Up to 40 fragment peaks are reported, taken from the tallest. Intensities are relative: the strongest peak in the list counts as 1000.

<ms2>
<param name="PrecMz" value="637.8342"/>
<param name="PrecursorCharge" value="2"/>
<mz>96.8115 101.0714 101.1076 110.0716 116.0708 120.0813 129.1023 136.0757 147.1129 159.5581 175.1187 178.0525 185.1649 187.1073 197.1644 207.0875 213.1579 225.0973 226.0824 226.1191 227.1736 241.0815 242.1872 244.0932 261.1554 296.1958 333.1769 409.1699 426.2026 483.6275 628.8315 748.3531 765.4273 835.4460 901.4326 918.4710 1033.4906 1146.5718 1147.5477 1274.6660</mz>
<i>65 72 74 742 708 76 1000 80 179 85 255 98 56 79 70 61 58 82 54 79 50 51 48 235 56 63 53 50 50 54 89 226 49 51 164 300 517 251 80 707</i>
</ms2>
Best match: KLDH(+15.99)ATDRFR 0.35 or other 0.65
Explained peaks: 110.0716 [Imm-H] | 1274.6660 [precursor] | 1033.4906 [y8] | 918.4710 [y7] | 175.1187 [y1] | 1146.5718 [y9] | 901.4326 [y7-NH3] | 628.8315 [precursor-H2O^2+] | 120.0813 [Imm-F] | 101.1076 [a1] | 242.1872 [b2]

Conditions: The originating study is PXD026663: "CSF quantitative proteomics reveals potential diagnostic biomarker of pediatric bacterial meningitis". The sample is from Homo sapiens. Label-free proteomics of cerebrospinal fluid from children with bacterial meningitis, viral meningitis and non-infected hospital controls. The aim is to find proteins that distinguish bacterial meningitis from the other groups as diagnostic biomarkers. Digestion enzyme: trypsin. Analysis was carried out on Q Exactive. Fragments with a clear isotope pattern were recalculated as singly charged ions.